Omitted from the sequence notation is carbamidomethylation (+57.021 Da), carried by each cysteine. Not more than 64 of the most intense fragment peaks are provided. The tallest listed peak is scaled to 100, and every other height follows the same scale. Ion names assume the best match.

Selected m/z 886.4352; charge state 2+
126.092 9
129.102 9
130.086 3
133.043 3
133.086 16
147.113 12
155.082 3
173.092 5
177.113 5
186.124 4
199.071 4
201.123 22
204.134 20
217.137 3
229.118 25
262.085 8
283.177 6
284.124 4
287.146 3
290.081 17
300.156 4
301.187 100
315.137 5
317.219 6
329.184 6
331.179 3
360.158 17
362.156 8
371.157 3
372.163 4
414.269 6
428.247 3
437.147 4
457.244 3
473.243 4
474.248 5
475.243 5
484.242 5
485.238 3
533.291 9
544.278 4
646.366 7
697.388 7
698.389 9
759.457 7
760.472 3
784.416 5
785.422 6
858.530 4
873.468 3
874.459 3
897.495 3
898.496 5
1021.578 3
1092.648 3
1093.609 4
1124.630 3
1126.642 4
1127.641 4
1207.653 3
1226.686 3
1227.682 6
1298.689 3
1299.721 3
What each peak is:
147.113  y1 +K
317.219  y2 +K[+42.0106]
533.291  y4 +SE
646.366  y5 +L
759.457  y6 +L
858.530  y7 +V
1021.578  y8 +Y
1092.648  y9 +A
1207.653  y10 +D
290.081  b2 +CE
437.147  b3 +F
129.102  y1-H2O
130.086  y1-NH3
428.247  y3-H2O
133.043  a1
262.085  a2
126.092  Imm-K(ac)-NH3
Proposed sequence: CEFQDAYVLLSEK[+42.0106]K
P(correct): 0.99
Next best: -
Molecular formula: C79H122N18O26S | Calculated mass: 1770.8498 Da | Precursor mass error: +3.4 ppm | Cleavages seen: 11 of 13 | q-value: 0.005 | Source protein: 60 kDa heat shock protein, mitochondrial (HSPD1, P10809) | Residues the ladder does not order: C1-E2, S11-E12

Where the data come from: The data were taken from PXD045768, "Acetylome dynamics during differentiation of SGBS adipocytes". Species of origin: Homo sapiens. Sample details: strain: SGBS; material: differentiating adipocytes (cells); treatment: adipogenic differentiation; extract: acetyl-lysine immunoaffinity enriched peptides. Digestion protease: trypsin. Instrument of acquisition: Q Exactive HF.